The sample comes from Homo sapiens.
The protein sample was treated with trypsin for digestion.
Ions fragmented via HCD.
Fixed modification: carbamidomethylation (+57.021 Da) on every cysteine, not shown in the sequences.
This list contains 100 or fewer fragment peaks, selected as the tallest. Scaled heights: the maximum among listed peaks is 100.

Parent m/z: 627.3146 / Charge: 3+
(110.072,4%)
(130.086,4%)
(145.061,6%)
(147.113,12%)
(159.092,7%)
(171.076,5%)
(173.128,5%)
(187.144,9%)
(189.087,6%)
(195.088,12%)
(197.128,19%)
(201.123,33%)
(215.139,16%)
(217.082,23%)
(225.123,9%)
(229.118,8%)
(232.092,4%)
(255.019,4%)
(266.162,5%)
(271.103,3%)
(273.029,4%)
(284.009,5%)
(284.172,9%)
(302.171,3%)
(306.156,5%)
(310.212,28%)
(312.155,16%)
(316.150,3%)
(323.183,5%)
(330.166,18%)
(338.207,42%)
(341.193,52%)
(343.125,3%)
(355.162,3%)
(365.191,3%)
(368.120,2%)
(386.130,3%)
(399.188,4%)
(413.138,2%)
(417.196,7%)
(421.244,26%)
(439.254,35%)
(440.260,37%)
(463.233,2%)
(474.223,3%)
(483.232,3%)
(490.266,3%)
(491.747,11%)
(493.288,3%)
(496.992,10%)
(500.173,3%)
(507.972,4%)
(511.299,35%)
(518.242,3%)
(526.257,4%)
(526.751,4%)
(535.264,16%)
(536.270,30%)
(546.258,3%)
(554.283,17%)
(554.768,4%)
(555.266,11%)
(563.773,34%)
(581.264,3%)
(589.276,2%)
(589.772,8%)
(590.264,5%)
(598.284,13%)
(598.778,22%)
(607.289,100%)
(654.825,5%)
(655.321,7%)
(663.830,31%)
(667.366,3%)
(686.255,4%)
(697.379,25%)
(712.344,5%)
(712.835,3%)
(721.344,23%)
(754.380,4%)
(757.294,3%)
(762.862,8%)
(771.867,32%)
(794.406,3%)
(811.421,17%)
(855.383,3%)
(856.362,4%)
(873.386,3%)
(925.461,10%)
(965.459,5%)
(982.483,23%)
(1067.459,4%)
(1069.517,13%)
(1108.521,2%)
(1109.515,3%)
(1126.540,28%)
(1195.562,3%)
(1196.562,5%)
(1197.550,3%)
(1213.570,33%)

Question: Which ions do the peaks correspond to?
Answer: {"607.289": "y12 2+", "341.193": "y3", "338.207": "b3", "440.260": "y4", "511.299": "y5", "439.254": "b4", "563.773": "y11 2+", "201.123": "internal IS", "1213.570": "y12", "771.867": "y15 2+", "663.830": "y13 2+", "536.270": "b5-H2O", "1126.540": "y11", "310.212": "a3", "421.244": "b4-H2O", "697.379": "y6", "217.082": "internal TD", "982.483": "y9", "721.344": "y14 2+", "598.778": "y12-NH3 2+", "197.128": "a2", "330.166": "internal ITD", "554.283": "b5", "811.421": "b8", "535.264": "y10 2+", "215.139": "internal IT", "312.155": "internal ITD-H2O", "598.284": "y12-H2O 2+", "1069.517": "b11", "147.113": "y1", "195.088": "internal GH", "491.747": "y9 2+", "925.461": "y8", "187.144": "internal IT-CO", "225.123": "b2", "284.172": "y2", "229.118": "internal DI", "762.862": "y15-H2O 2+", "159.092": "imm. W", "417.196": "internal TDIS", "655.321": "y13-NH3 2+", "145.061": "internal SG", "189.087": "internal TD-CO", "266.162": "y2-H2O", "323.183": "y3-H2O", "654.825": "y13-H2O 2+", "173.128": "internal IS-CO", "712.344": "y14-H2O 2+", "965.459": "y9-NH3", "130.086": "y1-NH3", "526.751": "y10-NH3 2+", "554.768": "y11-H2O 2+", "110.072": "imm. H", "526.257": "y10-H2O 2+", "232.092": "internal SGS", "712.835": "y14-NH3 2+", "316.150": "internal DIS", "1195.562": "y12-H2O", "483.232": "y9-NH3 2+", "1109.515": "y11-NH3", "667.366": "b6", "365.191": "internal AVGH", "1108.521": "y11-H2O", "463.233": "y8 2+"}

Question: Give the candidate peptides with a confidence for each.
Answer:
  (pyro)-QLITDISGSGNNWAVGHK, probability 99%

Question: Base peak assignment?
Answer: m/z 607.289: y12 2+, the last 12 residues (SGSGNNWAVGHK), charge 2+.

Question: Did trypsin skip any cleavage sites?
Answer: Missed cleavages: none.